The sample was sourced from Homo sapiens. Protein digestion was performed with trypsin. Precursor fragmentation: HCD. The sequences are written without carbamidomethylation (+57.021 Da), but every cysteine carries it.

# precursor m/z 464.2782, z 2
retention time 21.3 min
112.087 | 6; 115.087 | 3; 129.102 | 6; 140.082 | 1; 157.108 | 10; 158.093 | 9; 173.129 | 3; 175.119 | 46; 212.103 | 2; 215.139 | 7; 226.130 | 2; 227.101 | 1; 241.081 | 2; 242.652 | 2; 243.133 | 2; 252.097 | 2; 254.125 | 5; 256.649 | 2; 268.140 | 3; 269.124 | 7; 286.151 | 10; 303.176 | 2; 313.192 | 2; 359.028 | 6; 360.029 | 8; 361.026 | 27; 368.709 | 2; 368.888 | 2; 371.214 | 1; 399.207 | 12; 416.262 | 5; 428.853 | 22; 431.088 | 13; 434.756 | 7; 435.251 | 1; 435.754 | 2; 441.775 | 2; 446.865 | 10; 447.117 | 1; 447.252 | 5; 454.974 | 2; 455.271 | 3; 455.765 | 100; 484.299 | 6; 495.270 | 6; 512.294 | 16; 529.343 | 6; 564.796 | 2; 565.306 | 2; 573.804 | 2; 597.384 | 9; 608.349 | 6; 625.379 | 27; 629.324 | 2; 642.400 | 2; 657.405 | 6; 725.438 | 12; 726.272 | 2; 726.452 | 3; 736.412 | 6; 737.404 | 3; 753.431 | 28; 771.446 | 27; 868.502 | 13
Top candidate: RNQLLQR
Certainty: more likely than not
Close rivals: RNQLIQR [less likely]
The I/L forms fit the peaks equally well.
Marked peaks (first sequence): 112.087 = immonium R-NH3 | 157.108 = y(1)-H2O | 158.093 = y(1)-NH3 | 175.119 = y(1) | 254.125 = b(2)-NH3 | 256.649 = b(4)^2+ | 286.151 = y(2)-NH3 | 303.176 = y(2) | 313.192 = b(5)^2+ | 368.709 = b(6)-NH3^2+ | 371.214 = a(3) | 399.207 = b(3) | 416.262 = y(3) | 455.271 = precursor-H2O^2+ | 455.765 = precursor-NH3^2+ | 484.299 = a(4) | 495.270 = b(4)-NH3 | 512.294 = b(4) | 529.343 = y(4) | 597.384 = a(5) | 608.349 = b(5)-NH3 | 625.379 = b(5) | 657.405 = y(5) | 725.438 = a(6) | 736.412 = b(6)-NH3 | 753.431 = b(6) | 771.446 = y(6)